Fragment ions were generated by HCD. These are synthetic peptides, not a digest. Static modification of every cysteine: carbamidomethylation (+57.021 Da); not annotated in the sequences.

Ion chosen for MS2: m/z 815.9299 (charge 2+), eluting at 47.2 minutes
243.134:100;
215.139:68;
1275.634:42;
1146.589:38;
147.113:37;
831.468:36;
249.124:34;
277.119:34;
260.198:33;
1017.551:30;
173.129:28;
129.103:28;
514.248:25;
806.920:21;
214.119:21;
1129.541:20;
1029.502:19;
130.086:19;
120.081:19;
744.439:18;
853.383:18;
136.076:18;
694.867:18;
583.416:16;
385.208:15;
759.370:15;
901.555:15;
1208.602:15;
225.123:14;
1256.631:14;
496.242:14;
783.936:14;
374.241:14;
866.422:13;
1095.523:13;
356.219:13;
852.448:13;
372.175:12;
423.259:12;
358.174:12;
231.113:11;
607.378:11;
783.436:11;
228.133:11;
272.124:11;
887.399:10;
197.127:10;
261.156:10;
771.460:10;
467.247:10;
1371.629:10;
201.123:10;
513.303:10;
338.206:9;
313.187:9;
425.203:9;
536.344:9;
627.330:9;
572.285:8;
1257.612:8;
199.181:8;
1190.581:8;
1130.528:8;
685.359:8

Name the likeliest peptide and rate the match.
ELIEEWSHALYLK
Estimated probability: 99%

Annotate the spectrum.
147.113 is y1 | 260.198 is y2 | 423.259 is y3 | 536.344 is y4 | 607.378 is y5 | 744.439 is y6 | 831.468 is y7 | 1017.551 is y8 | 1146.589 is y9 | 1275.634 is y10 | 694.867 is y11++ | 243.134 is b2 | 356.219 is b3 | 887.399 is b7 | 1095.523 is b9 | 1208.602 is b10 | 129.103 is y1-H2O | 130.086 is y1-NH3 | 1257.612 is y10-H2O | 225.123 is b2-H2O | 338.206 is b3-H2O | 467.247 is b4-H2O | 1190.581 is b10-H2O | 215.139 is a2 | 806.920 is prec-H2O++ | 372.175 is internal IEE | 136.076 is Imm-Y

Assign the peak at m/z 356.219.
The signal at m/z 356.219 corresponds to b3, namely the first 3 residues (ELI), charge 1+.

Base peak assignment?
mz=243.134; ion=b2; description=the first 2 residues (EL), charge 1+

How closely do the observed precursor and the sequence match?
theoretical_mz=815.9274; error=+3.1 ppm.